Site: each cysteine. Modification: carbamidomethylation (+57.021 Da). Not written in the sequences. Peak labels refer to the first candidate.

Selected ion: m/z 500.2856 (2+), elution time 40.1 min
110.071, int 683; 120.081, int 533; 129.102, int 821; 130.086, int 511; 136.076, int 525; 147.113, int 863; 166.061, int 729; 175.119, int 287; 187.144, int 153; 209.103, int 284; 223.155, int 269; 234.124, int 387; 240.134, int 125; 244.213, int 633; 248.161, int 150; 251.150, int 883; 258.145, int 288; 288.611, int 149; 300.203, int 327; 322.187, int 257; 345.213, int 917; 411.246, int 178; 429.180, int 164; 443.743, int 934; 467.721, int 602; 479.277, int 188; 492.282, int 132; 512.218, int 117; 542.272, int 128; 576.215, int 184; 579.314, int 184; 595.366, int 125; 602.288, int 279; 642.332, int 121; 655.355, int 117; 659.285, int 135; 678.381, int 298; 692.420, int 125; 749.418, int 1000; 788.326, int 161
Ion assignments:
147.11: y1
248.16: y2
345.21: y3
492.28: y4
579.31: y5
678.38: y6
749.42: y7
443.74: y8(2+)
251.15: b2
322.19: b3
655.36: b6
129.10: y1-18
130.09: y1-17
223.16: a2
209.10: int(HA)
240.13: int(AVS-18)
258.15: int(AVS)
110.07: immonium H
120.08: immonium F
Possible sequences:
1) IHAVSFPTK	secure
Theoretical neutral mass: 998.5549 Da
Precursor error: +1.7 ppm
Explained intensity: 62%
Cleavages seen: 8 of 8
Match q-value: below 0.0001
Protein match: Probable threonine--tRNA ligase, cytoplasmic (EHI_103730, C4LVL5)
Species: Entamoeba histolytica
Order taken from the database: none

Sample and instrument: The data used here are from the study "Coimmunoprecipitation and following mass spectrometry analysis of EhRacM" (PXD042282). Sample source (organism): Entamoeba histolytica HM-1:IMSS. Sample details: strain: HM-1:IMSS; material: trophozoites; genotype: empty vector (pEhEx-HA mock); treatment: DSP crosslinking; medium: BIS medium; extract: anti-HA co-immunoprecipitation eluate. Protease used: trypsin. Instrument of acquisition: Orbitrap Fusion Lumos.